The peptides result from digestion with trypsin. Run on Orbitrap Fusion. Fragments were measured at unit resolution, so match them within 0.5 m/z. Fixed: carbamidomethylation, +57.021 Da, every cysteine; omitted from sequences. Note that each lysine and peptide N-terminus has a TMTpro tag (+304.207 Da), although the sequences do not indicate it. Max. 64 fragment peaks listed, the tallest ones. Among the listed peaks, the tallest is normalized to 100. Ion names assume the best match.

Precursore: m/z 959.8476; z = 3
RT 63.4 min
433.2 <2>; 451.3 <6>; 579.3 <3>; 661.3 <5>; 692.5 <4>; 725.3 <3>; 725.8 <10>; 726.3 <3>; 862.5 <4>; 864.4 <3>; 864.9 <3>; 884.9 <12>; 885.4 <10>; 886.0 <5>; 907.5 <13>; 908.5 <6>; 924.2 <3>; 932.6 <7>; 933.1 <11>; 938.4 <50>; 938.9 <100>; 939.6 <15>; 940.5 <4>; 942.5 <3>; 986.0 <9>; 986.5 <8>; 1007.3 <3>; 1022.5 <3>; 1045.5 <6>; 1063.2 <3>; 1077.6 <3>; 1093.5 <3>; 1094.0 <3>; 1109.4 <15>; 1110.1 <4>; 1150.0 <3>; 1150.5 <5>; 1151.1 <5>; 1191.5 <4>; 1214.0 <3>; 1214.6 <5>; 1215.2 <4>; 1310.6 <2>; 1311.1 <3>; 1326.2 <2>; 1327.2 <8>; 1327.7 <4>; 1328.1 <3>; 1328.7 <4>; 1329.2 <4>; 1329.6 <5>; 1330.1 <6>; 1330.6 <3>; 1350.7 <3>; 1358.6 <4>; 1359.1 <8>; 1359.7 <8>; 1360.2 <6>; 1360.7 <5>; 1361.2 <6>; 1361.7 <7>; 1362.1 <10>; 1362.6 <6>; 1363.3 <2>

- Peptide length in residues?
  16 residues long.

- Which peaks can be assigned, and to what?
  451.3 (y1), 579.3 (y2), 692.5 (y3), 907.5 (y5), 1022.5 (y6), 1150.5 (y7), 884.9 (y9²⁺), 942.5 (y10²⁺), 1007.3 (y11²⁺), 661.3 (b3), 864.4 (b9²⁺), 986.0 (b11²⁺), 1093.5 (b13²⁺), 1109.4 (b7 or y13²⁺), 908.5 (y5 13C)

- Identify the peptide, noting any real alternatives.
  QVEGM[+15.9949]EDWKQDSQLQK
Probability correct: 99%

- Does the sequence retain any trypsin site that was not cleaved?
  It contains 1, located after K9.